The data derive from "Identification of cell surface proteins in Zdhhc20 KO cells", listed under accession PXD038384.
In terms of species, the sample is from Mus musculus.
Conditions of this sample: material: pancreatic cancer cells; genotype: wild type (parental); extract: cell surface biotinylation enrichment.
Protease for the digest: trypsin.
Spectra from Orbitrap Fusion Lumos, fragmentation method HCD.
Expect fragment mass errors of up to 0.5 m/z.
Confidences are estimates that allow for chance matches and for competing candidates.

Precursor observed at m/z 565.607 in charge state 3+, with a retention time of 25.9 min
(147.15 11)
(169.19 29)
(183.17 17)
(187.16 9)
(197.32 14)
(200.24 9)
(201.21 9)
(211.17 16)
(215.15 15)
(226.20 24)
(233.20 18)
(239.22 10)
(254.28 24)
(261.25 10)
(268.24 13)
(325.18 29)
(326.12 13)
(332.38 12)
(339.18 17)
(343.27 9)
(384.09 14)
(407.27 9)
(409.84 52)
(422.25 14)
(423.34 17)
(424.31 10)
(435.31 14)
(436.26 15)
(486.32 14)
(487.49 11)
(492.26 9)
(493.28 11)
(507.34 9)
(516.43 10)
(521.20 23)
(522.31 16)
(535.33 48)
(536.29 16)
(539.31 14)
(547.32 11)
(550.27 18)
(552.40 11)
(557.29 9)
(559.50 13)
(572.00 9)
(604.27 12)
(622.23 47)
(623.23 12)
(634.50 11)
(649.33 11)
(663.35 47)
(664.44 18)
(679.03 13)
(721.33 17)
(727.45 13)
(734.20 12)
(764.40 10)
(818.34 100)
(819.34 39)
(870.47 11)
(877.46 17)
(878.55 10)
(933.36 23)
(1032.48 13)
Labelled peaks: 147.15 y1, 547.32 y5, 604.27 y6, 818.34 y8, 409.84 y8(2+), 516.43 y11(2+), 649.33 y13(2+), 261.25 b2, 535.33 b4, 268.24 b4(2+), 721.33 b6, 877.46 b8, 233.20 a2, 507.34 a4 or y11-H2O(2+), 536.29 b4 iso1, 819.34 y8 iso1, 878.55 b8 iso1
Candidate: LFHHEGGVDVGDVDAK (99%)
Modified residues: none; Share of listed intensity explained: 35%; Bond coverage: 9 of 15; Protein match: ATP-citrate synthase (Acly, Q91V92); Measured neutral mass: 1693.799 Da; Cleavage: one end was not made by the enzyme